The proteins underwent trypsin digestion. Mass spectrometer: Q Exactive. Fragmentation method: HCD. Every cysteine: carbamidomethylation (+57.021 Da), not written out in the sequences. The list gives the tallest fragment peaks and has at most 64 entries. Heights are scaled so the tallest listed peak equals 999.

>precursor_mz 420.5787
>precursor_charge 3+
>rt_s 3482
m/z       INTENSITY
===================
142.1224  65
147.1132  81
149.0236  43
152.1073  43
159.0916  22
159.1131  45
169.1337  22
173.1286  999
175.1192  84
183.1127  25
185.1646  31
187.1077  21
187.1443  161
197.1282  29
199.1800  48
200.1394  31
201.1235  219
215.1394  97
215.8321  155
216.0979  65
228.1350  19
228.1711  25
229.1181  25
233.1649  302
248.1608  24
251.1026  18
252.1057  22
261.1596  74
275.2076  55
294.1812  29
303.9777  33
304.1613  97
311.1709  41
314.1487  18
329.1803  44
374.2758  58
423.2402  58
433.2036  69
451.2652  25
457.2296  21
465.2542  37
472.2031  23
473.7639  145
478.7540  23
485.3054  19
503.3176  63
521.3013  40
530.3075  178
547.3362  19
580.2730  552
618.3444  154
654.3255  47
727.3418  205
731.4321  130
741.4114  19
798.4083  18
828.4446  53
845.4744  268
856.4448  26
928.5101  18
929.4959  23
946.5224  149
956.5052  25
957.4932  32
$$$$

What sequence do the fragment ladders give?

Precursor (3+) at m/z 420.5787: neutral mass 1258.714 Da.

y series, reading in from the C-terminus, initial value water plus a proton (19.018):
y1 147.1132: +128.0954 = K
y2 275.2076: +128.0944 = K
y3 374.2758: +99.0682 = V
y4 503.3176: +129.0418 = E
y5 618.3444: +115.0268 = D
y6 731.4321: +113.0877 = L/I
y7 845.4744: +114.0423 = N
y8 946.5224: +101.0480 = T
End of the y ladder to MH+: 313.20 = a gap of unknown composition

These steps get as far as {313.20}TNLDEVKK, leaving the gaps open. Read L as L or I.

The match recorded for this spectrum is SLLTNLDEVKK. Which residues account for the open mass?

313.20 Da is SLL, whose residues add up to 313.200.
Total: 1258.713 Da calculated, 1258.714 Da from the precursor.

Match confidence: high, 99%
Fragment annotation: 173.13 = a2; 845.47 = y7; 201.12 = b2; 530.31 = y9²⁺; 187.14 = internal LT-CO; 618.34 = y5; 946.52 = y8; 473.76 = y8²⁺; 731.43 = y6; 215.14 = internal LT; 147.11 = y1; 216.10 = internal TN; 503.32 = y4; 423.24 = y7²⁺; 374.28 = y3; 275.21 = y2; 828.44 = y7-NH3; 329.18 = internal LTN; 311.17 = internal LTN-H2O; 521.30 = y9-H2O²⁺; 465.25 = y8-NH3²⁺; 200.14 = internal NL-CO; 197.13 = internal LT-H2O; 183.11 = b2-H2O; 229.12 = internal LD; 228.17 = internal VK; 472.20 = internal NLDE; 929.50 = y8-NH3; 457.23 = internal LDEV; 485.31 = y4-H2O; 228.14 = internal NL; 928.51 = y8-H2O